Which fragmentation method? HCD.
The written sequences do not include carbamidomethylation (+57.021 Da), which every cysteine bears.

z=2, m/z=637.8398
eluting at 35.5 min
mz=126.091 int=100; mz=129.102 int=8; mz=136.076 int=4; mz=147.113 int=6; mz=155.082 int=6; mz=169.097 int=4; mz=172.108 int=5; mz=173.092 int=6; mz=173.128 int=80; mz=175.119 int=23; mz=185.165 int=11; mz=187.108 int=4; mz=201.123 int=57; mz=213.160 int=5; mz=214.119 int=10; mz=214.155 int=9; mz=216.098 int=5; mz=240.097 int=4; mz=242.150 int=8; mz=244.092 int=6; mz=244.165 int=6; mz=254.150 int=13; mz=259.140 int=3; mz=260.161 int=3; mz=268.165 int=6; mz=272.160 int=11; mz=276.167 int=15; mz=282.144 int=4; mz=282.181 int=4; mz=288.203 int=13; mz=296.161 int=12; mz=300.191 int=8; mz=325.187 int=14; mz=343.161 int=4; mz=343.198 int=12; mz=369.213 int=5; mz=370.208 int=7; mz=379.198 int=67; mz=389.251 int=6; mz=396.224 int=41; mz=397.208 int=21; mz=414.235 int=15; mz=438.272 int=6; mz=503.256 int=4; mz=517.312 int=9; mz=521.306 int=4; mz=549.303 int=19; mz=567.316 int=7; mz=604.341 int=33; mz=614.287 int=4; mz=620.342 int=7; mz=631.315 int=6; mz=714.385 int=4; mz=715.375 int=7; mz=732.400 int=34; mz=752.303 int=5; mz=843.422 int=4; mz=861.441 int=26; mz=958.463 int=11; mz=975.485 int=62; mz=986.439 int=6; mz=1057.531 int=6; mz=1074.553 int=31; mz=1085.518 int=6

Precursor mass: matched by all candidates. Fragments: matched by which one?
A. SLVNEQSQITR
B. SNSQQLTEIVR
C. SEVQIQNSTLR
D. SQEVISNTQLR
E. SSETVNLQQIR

Answer: A

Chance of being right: 99%
Peak identities:
a2 173.128
y1 175.119
LV-CO internal 185.165
b2 201.123
LV internal 213.160
VN internal 214.119
QI-CO internal 214.155
QS internal 216.098
QI internal 242.150
NE internal 244.092
y2-NH3 259.140
y2 276.167
b3-H2O 282.181
b3 300.191
QIT-H2O internal 325.187
VNE internal 343.161
QIT internal 343.198
y3 389.251
b4-H2O 396.224
b4-NH3 397.208
b4 414.235
y4 517.312
y5 604.341
y6-H2O 714.385
y6-NH3 715.375
y6 732.400
y7 861.441
y8-NH3 958.463
y8 975.485
y9-NH3 1057.531
y9 1074.553